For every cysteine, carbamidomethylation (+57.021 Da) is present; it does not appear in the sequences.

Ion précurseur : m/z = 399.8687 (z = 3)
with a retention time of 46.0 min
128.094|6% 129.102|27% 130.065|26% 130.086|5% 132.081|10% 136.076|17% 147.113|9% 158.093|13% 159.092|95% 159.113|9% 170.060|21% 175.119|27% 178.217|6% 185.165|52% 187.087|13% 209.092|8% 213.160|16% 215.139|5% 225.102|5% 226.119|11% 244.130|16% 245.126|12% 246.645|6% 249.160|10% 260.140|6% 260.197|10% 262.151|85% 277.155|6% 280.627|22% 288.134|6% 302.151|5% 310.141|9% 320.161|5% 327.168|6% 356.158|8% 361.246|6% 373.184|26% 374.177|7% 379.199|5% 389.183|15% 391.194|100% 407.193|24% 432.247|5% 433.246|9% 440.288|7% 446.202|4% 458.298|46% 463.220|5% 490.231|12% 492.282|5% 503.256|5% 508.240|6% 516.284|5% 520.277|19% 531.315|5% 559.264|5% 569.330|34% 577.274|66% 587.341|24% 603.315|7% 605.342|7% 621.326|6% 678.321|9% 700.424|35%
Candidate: DKYLTWESR, confident
Modified residues: none; Formula: C54H80N14O17; Monoisotopic mass: 1196.5826 Da; Precursor error: +1.4 ppm; Bond coverage: 7 of 8; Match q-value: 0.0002; Observed mass: 1196.584 Da; Order taken from the database: D1-K2
Peak labels: imm(Y) (136.076); y1-NH3 (158.093); imm(W) (159.092); y1 (175.119); LT internal (215.139); b2-H2O (226.119); b2 (244.130); y2-NH3 (245.126); YL-CO internal (249.160); TW-CO internal (260.140); y2 (262.151); YL internal (277.155); y4-NH3 2+ (280.627); TW internal (288.134); y3-H2O (373.184); a3 (379.199); b3-H2O (389.183); y3 (391.194); b3 (407.193); a4 (492.282); b4-NH3 (503.256); b4 (520.277); y4-H2O (559.264); y4 (577.274); b5-H2O (603.315); b5 (621.326); y5 (678.321)

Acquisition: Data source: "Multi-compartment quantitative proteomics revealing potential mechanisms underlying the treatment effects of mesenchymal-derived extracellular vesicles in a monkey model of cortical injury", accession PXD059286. The sample originates from Macaca mulatta. Recorded for this sample: material: depleted plasma; health: cortical injury of primary motor cortex; time: 14 days after injury (before second infusion). The proteins underwent trypsin digestion. The peptide ions were fragmented by HCD; the mass spectrometer was Orbitrap Fusion Lumos.